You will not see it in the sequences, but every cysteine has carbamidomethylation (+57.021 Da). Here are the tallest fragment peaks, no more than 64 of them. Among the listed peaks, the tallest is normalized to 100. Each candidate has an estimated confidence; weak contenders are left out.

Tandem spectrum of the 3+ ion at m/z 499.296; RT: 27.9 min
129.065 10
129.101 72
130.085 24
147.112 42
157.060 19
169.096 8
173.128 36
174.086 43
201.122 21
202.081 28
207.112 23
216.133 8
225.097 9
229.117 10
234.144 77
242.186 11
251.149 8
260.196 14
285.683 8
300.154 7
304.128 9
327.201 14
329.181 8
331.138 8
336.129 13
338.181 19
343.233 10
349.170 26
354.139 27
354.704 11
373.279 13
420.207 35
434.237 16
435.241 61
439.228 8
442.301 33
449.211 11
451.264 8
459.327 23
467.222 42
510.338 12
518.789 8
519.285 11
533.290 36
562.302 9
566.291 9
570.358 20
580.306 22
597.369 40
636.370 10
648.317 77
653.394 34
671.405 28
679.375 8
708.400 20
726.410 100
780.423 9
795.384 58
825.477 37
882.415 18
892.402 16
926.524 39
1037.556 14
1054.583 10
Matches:
  KLTVQTVESHLIK (0.99)
Mods: none; Explained intensity: 49%; Bond coverage: 11 of 12; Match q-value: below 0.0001; Residues the ladder does not order: K1-L2
Peak annotations:
* 129.101 = y1-H2O
* 130.085 = y1-NH3
* 147.112 = y1
* 242.186 = b2
* 260.196 = y2
* 285.683 = b5++
* 327.201 = b6-H2O++
* 329.181 = int(TVQ)
* 336.129 = int(ESH-H2O)
* 338.181 = int(SHL)
* 343.233 = b3
* 354.139 = int(ESH)
* 354.704 = y6-H2O++
* 373.279 = y3
* 442.301 = b4
* 451.264 = int(SHLI)
* 467.222 = int(ESHL)
* 510.338 = y4
* 518.789 = y9-H2O++
* 519.285 = y9-NH3++
* 562.302 = b10++
* 570.358 = b5
* 597.369 = y5
* 653.394 = b6-H2O
* 671.405 = b6
* 708.400 = y6-H2O
* 726.410 = y6
* 825.477 = y7
* 926.524 = y8
* 1037.556 = y9-NH3
* 1054.583 = y9

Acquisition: organism=Flavobacterium johnsoniae UW101. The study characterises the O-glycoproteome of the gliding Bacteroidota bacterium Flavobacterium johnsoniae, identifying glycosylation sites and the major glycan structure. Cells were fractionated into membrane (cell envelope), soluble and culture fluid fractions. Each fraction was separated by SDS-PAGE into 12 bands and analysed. Cleaved with trypsin. Recorded on Orbitrap Fusion Lumos.